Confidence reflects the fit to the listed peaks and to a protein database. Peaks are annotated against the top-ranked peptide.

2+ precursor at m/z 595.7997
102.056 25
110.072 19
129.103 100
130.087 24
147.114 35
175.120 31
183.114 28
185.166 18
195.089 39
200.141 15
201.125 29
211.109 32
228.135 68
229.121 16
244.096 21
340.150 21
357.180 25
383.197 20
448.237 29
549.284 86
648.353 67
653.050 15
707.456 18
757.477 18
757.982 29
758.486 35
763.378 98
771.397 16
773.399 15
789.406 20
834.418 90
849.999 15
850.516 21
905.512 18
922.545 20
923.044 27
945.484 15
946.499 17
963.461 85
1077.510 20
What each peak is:
y1+ +R	175.120
y4+ +AAM	448.237
y5+ +T	549.284
y6+ +V	648.353
y7+ +D	763.378
y8+ +A	834.418
y9+ +E	963.461
y10+ +N	1077.510
b2+ +LN	228.135
b3+ +E	357.180
b2-NH3+	211.109
b3-NH3+	340.150
a2+	200.141
int(VT-H2O)	183.114
int(VT)	201.125
int(NE)	244.096
E immonium	102.056
Best candidate: LNEADVTAAMR
Match confidence: firm, 99%
Formula: C48H83N15O18S | Monoisotopic mass: 1189.5761 Da | Precursor error: +7.3 ppm | Bond coverage: 8 of 10 | Taxon: Acididesulfobacillus acetoxydans | Neutral mass: 1189.585 Da | Stretches of unproven order: A8-M10

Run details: The sample derives from Acididesulfobacillus acetoxydans. Sample conditions: strain: DSM 29876; material: cells; medium: anoxic basal medium with glycerol and yeast extract; time: mid-exponential phase; treatment: nitrate as electron acceptor (20 mM nitrate). Digest: trypsin. Data were collected with HCD fragmentation on Orbitrap Exploris 480.